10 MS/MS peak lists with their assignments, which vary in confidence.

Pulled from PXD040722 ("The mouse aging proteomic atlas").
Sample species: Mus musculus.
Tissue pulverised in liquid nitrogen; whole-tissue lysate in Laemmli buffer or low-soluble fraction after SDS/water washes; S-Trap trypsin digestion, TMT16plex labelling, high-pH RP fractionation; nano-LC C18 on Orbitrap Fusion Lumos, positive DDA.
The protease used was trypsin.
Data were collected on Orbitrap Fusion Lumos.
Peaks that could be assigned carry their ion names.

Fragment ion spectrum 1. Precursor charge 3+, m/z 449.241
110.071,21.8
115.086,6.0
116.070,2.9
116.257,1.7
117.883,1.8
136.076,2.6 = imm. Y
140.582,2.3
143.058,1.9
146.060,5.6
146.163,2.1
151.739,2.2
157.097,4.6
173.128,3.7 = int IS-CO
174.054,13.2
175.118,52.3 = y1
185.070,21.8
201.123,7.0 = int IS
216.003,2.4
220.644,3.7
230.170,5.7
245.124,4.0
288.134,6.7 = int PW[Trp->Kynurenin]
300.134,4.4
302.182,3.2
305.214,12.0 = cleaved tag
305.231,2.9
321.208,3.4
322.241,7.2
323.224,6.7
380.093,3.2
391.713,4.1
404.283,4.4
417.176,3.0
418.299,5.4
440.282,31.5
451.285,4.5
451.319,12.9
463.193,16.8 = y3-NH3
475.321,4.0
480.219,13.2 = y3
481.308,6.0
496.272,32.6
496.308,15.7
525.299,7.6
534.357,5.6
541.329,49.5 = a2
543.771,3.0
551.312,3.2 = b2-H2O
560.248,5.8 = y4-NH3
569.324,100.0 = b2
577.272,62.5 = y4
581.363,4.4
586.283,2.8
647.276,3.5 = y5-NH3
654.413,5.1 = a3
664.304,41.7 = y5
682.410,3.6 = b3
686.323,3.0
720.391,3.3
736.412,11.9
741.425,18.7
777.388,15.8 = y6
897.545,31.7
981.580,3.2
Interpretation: [TMTpro]-TYISPW[Trp->Kynurenin]DR
Confidence in the match: 90%
PTMs: a TMTpro tag on the N-terminus and oxidation to kynurenine on W6
Monoisotopic mass: 1344.6999 Da

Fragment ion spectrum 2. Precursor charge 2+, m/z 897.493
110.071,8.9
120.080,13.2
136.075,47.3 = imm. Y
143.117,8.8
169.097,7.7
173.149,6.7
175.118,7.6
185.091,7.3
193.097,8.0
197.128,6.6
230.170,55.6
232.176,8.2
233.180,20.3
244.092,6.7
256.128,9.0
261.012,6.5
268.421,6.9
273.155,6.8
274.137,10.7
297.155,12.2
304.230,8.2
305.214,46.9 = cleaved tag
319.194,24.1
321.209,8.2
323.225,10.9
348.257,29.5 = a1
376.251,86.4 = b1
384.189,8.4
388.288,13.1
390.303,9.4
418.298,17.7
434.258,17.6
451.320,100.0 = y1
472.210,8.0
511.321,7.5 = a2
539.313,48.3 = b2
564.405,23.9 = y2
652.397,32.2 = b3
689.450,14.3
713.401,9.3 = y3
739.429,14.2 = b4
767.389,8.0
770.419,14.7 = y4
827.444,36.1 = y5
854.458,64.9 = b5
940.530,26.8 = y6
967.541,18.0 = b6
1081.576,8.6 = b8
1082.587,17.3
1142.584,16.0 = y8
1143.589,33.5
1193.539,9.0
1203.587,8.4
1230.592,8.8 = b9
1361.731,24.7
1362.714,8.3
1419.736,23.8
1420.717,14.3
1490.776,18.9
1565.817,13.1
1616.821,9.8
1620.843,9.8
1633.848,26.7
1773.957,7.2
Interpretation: [+304.2071]-AYLSDLGGC[+45.9877]IK[+304.2071]
Confidence in the match: 90%

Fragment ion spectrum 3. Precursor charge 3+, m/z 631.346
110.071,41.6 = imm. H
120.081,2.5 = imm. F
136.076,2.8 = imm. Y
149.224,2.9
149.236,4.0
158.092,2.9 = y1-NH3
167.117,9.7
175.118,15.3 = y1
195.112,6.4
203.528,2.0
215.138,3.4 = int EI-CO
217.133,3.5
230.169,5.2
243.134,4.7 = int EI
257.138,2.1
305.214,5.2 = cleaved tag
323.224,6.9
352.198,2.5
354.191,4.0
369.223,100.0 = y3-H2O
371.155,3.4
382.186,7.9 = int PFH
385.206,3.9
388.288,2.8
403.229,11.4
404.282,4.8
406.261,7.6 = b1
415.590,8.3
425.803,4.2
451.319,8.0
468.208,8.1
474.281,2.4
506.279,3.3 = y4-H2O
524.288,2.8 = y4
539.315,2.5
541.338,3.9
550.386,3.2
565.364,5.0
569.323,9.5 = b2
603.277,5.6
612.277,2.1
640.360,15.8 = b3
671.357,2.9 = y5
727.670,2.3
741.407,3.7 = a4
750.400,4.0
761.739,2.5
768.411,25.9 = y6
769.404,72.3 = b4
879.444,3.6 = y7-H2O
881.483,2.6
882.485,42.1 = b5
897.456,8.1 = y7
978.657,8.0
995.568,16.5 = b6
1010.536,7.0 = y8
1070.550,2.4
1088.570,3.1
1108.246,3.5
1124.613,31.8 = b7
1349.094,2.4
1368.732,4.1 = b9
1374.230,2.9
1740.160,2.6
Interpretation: [TMTpro]-TYAEILEPFHP[Oxidation]VR
Confidence in the match: 50%
Also possible: [TMTpro]-TYAEILEPFH[Oxidation]PVR (25%)

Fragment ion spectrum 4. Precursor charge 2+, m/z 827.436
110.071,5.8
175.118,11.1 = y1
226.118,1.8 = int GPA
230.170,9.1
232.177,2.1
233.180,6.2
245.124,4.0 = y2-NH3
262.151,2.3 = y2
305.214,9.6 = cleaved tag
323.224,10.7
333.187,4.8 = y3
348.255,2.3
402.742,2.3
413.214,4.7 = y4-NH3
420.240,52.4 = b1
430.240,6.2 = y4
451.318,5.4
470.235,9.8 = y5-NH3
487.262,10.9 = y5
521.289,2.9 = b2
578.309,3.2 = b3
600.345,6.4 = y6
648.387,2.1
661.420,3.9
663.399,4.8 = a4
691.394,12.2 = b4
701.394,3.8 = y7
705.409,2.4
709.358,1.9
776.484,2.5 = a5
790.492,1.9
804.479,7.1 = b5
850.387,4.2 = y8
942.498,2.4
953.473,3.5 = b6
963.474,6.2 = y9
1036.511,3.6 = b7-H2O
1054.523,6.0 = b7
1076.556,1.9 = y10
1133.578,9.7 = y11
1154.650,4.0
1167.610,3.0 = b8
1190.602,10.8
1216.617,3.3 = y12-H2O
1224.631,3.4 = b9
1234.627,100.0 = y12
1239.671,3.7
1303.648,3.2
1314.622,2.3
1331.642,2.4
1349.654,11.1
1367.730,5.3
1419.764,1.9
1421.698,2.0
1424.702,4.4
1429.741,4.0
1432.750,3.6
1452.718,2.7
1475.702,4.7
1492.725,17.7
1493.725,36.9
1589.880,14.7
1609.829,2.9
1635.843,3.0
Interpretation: [+304.2071]-N[+0.9840]TGIIC[+45.9877]TIGPASR
Confidence in the match: 90%

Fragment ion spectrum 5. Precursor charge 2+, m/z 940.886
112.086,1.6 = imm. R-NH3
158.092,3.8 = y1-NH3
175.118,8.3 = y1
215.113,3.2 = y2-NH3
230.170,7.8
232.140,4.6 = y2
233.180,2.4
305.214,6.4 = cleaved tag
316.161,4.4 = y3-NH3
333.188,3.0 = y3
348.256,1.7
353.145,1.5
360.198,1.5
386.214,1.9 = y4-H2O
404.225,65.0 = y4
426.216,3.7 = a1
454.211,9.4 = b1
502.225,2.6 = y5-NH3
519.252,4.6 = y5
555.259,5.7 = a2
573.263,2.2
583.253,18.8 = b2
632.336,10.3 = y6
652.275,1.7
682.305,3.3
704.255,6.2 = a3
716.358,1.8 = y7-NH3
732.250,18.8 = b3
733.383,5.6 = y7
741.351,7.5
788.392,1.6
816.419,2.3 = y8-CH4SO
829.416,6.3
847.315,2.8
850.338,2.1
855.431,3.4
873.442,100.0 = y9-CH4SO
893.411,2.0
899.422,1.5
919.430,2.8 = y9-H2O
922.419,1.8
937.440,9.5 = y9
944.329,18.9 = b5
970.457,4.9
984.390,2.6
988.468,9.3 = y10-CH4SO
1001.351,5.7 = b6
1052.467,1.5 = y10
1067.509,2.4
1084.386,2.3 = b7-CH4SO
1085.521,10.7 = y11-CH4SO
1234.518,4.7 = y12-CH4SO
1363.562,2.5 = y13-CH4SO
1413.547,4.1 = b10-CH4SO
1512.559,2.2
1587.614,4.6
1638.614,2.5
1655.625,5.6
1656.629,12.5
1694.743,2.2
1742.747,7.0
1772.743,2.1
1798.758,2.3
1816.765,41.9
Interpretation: [+304.2071]-C[+45.9877]EC[+45.9877]PN[+0.9840]GM[+15.9949]TLDATGR
Confidence in the match: 90%

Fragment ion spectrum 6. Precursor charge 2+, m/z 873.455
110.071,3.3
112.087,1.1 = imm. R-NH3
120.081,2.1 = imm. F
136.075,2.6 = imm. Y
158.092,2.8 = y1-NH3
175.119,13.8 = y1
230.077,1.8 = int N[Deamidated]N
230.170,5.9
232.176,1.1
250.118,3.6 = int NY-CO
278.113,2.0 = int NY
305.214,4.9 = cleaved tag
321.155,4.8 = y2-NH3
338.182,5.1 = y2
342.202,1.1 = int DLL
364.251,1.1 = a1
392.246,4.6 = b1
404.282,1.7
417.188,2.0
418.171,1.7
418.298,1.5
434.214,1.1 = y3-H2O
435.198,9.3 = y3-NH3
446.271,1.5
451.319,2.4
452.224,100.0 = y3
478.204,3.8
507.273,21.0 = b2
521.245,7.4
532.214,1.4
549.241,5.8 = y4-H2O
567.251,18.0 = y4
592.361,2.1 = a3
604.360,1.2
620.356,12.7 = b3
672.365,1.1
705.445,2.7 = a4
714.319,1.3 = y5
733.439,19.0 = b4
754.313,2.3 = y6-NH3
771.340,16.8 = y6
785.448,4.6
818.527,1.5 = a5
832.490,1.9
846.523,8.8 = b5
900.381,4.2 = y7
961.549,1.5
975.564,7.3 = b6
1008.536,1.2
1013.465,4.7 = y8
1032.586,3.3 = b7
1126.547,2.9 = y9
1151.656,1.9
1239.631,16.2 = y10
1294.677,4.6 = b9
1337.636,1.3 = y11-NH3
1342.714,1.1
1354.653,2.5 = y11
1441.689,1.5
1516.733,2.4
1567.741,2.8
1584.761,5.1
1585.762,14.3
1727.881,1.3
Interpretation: [TMTpro]-SDLLLEGFN[Deamidated]NYR
Confidence in the match: 99%
PTMs: a TMTpro tag on the N-terminus and deamidation on N9
Monoisotopic mass: 1744.8957 Da

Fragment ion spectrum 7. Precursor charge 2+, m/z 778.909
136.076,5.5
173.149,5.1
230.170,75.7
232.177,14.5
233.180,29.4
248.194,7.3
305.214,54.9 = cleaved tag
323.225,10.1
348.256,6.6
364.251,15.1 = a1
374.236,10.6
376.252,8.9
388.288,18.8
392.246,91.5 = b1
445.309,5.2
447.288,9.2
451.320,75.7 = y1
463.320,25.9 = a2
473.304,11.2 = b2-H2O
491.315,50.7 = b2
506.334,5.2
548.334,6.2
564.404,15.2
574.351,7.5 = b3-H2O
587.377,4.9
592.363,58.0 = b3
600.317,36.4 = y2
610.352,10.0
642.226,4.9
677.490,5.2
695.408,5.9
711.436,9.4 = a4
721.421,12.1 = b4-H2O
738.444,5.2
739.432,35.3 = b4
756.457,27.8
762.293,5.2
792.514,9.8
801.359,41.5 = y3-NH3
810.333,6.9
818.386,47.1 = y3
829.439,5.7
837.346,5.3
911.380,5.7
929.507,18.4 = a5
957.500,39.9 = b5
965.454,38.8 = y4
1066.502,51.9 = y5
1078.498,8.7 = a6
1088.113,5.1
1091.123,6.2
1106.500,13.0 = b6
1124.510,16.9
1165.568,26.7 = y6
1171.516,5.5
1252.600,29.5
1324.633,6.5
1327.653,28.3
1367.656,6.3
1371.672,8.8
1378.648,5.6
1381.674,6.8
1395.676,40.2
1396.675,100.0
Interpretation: [+304.2071]-SVTFW[+31.9898]C[+45.9877]K[+304.2071]
Confidence in the match: 40%

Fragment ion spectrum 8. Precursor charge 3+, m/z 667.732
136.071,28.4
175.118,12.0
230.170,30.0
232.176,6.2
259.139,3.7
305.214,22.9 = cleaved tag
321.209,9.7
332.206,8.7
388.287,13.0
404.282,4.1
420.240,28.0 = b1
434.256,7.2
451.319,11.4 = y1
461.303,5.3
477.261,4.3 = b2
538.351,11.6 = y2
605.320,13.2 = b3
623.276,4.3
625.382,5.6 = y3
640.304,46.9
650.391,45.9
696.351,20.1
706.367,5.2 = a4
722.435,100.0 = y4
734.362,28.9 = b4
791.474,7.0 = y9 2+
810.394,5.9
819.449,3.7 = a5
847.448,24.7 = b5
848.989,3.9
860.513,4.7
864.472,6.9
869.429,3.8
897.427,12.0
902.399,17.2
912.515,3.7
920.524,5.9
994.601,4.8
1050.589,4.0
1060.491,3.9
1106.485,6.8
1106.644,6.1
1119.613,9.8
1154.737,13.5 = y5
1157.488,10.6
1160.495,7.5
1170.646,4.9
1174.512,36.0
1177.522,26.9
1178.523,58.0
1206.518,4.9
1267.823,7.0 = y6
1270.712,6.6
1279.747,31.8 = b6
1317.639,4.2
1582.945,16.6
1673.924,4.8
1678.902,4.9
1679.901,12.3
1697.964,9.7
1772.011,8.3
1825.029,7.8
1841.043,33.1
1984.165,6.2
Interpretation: [TMTpro]-N[Deamidated]GQEIK[TMTpro]PSSK[TMTpro]
Confidence in the match: 99%
PTMs: a TMTpro tag on the N-terminus, deamidation on N1, a TMTpro tag on K6 and a TMTpro tag on K10
Monoisotopic mass: 2000.1724 Da

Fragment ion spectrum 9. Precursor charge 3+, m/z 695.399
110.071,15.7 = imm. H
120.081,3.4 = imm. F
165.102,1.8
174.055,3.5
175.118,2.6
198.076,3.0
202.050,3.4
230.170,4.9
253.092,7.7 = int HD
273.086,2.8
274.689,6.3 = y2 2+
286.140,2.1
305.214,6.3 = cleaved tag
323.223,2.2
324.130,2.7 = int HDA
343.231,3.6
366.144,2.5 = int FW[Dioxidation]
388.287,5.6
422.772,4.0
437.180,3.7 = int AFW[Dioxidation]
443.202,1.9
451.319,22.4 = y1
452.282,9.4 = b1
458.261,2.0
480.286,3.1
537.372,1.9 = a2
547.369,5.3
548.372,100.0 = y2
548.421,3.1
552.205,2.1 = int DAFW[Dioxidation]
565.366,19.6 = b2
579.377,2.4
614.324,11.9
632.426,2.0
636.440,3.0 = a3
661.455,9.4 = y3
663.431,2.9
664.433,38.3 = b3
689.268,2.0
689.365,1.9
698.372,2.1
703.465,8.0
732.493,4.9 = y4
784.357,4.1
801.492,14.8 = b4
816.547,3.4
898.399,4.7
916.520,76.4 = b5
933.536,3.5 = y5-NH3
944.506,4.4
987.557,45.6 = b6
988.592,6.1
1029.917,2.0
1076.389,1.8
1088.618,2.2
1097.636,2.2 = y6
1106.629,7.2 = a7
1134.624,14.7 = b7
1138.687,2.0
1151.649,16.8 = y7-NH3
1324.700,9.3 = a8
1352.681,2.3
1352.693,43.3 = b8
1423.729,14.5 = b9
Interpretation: [TMTpro]-FLVHDAFW[Dioxidation]ALPK[TMTpro]
Confidence in the match: 90%
PTMs: a TMTpro tag on the N-terminus, dioxidation on W8 and a TMTpro tag on K12
Monoisotopic mass: 2083.1752 Da

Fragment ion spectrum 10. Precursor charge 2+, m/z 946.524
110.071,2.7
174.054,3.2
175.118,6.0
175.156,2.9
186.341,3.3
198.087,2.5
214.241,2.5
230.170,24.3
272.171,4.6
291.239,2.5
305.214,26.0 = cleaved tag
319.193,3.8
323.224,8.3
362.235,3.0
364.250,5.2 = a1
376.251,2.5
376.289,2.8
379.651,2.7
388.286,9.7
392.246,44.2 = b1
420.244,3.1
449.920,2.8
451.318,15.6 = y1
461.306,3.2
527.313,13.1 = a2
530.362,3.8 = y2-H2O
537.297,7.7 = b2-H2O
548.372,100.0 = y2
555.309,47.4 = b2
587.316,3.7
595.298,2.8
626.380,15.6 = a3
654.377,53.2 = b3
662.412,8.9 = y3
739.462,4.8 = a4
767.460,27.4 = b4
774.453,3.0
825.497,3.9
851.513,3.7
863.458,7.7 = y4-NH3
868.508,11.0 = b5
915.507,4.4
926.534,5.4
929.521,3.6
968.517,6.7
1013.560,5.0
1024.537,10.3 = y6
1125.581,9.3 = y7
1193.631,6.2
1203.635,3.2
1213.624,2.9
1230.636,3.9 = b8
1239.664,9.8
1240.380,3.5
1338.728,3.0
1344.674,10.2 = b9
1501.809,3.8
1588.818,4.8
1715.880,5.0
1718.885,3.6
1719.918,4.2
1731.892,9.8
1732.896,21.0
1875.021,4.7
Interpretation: [TMTpro]-SYVITGSW[Dioxidation]NPK[TMTpro]
Confidence in the match: 90%
PTMs: a TMTpro tag on the N-terminus, dioxidation on W8 and a TMTpro tag on K11
Monoisotopic mass: 1891.0337 Da